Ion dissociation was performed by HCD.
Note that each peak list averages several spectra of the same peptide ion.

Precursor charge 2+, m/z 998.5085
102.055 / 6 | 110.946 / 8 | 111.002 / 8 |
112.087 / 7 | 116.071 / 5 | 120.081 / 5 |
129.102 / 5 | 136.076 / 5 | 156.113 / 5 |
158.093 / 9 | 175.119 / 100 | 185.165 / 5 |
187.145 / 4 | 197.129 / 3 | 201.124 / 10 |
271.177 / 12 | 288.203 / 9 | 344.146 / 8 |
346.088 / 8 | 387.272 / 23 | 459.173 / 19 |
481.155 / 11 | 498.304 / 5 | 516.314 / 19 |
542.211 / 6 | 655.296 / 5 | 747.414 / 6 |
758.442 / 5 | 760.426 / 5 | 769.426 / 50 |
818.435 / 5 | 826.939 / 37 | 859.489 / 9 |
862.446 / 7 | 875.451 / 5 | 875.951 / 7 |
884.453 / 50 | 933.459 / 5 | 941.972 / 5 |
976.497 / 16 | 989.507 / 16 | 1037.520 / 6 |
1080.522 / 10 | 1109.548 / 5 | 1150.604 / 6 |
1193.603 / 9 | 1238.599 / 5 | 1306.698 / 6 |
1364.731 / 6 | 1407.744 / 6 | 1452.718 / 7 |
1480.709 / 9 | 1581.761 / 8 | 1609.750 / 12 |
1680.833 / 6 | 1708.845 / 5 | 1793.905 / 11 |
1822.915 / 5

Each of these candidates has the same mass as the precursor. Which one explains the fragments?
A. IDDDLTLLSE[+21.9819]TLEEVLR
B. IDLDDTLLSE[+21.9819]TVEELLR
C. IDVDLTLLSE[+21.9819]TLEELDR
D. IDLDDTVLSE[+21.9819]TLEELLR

The answer is IDDDLTLLSE[+21.9819]TLEEVLR, option A. Matched fragment ions of the b and y series: 14 for A, 8 for B, 4 for C and 5 for D.

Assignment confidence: very strong
Peak assignments:
m/z 175.119: y(1)
m/z 288.203: y(2)
m/z 387.272: y(3)
m/z 516.314: y(4)
m/z 758.442: y(6)
m/z 859.489: y(7)
m/z 769.426: y(13)^2
m/z 826.939: y(14)^2
m/z 884.453: y(15)^2
m/z 941.972: y(16)^2
m/z 344.146: b(3)
m/z 459.173: b(4)
m/z 1480.709: b(13)
m/z 1609.750: b(14)
m/z 158.093: y(1)-17
m/z 271.177: y(2)-17
m/z 498.304: y(4)-18
m/z 1080.522: y(9)-17
m/z 1193.603: y(10)-17
m/z 1306.698: y(11)-17
m/z 1407.744: y(12)-17
m/z 760.426: y(13)-18^2
m/z 818.435: y(14)-17^2
m/z 875.451: y(15)-18^2
m/z 933.459: y(16)-17^2
m/z 655.296: b(6)-18
m/z 201.124: a(2)
m/z 1452.718: a(13)
m/z 1581.761: a(14)
m/z 989.507: precursor-18^2
m/z 346.088: int(DDD)
m/z 102.055: immonium E
m/z 112.087: immonium R-17
m/z 875.951: y(15)-18^2 M+1